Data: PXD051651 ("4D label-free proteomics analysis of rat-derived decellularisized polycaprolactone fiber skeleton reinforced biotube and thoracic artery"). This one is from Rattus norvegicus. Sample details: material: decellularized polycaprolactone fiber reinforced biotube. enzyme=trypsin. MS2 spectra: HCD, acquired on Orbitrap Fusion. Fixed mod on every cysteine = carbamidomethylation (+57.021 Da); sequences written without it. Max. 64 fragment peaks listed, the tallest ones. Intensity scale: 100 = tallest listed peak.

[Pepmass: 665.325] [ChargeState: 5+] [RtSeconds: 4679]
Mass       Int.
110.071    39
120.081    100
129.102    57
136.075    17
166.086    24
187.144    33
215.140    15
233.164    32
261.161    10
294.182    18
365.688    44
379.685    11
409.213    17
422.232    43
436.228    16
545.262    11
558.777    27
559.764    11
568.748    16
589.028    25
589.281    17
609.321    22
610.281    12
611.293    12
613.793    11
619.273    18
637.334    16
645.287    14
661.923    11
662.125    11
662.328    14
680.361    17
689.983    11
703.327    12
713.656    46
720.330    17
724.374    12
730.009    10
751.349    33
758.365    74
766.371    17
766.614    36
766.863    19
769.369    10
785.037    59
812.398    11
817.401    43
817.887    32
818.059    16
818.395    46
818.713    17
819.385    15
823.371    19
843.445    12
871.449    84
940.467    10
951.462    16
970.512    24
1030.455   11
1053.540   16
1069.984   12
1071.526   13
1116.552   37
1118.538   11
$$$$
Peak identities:
  120.081 Imm-F
  871.449 b7
  758.365 b6
  785.037 y21^3+
  713.656 y19^3+
  817.401 y15^2+
  110.071 Imm-H
  1116.552 y10
  751.349 y20^3+
  187.144 int TL-CO
  233.164 a2
  558.777 y10^2+
  166.086 y1
  970.512 b8
  609.321 y5
  294.182 y2
  409.213 y3
  680.361 y6
  436.228 b7^2+
  1053.540 b9-H2O
  818.059 y22^3+
  215.140 int TL
  645.287 b5
  662.328 precursor-NH3^5+ 2nd isotope
  1069.984 y19^2+
  379.685 b6^2+
  545.262 y15^3+
  689.983 y18^3+
  661.923 precursor-NH3^5+
  662.125 precursor-NH3^5+ isotope
  261.161 b2
Call: FLSHCLLVTLACHHPGDFTPAMHASLDKF [99%]
Formula: C150H224N40O40S3; Intensity explained: 58%; Bonds covered: 15 of 28; Precursor neutral mass: 3321.589 Da